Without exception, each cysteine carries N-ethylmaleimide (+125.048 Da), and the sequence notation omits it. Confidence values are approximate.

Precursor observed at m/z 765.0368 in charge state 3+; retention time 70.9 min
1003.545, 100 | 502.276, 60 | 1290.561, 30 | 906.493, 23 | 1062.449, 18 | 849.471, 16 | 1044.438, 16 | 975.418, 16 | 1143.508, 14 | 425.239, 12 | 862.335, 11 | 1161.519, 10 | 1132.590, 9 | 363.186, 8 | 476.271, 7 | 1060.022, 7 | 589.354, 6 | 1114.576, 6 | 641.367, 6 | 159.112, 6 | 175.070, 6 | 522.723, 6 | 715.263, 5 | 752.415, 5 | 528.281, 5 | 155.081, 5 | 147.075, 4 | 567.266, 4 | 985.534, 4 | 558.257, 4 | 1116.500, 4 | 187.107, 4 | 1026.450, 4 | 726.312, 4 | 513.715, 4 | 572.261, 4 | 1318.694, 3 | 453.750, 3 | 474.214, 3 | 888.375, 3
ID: SSSDNSHFLSVEPGPYLLSEK (prob. 0.99)
Precursor mass error: -1.1 ppm
Share of listed intensity explained: 94%
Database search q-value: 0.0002
Order taken from the database: S3-H7, S19-K21
Assigned peaks: 147.075 a2+, 155.081 internal PG, 159.112 internal SV-CO, 175.070 b2+, 187.107 internal SV, 363.186 y3+, 425.239 y7++, 453.750 y8++, 476.271 y4+, 502.276 y9++, 522.723 b10-H2O++, 528.281 internal PGPYL, 572.261 b11-H2O++, 589.354 y5+, 641.367 internal PGPYLL, 715.263 b7+, 752.415 y6+, 849.471 y7+, 862.335 b8+, 906.493 y8+, 975.418 b9+, 985.534 y9-H2O+, 1003.545 y9+, 1044.438 b10-H2O+, 1060.022 y19++, 1062.449 b10+, 1114.576 y10-H2O+, 1132.590 y10+, 1143.508 b11-H2O+, 1161.519 b11+, 1290.561 b12+, 1318.694 y12+

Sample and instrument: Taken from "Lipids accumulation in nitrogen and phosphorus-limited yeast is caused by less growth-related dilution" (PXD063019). Species listed for the study: Yarrowia lipolytica and Rhodotorula toruloides. Experimental condition: strain: IFO0880; material: cells; method: label-free data-dependent acquisition, Orbitrap Fusion Lumos. The protease used was trypsin. The technique used to fragment the peptides was HCD.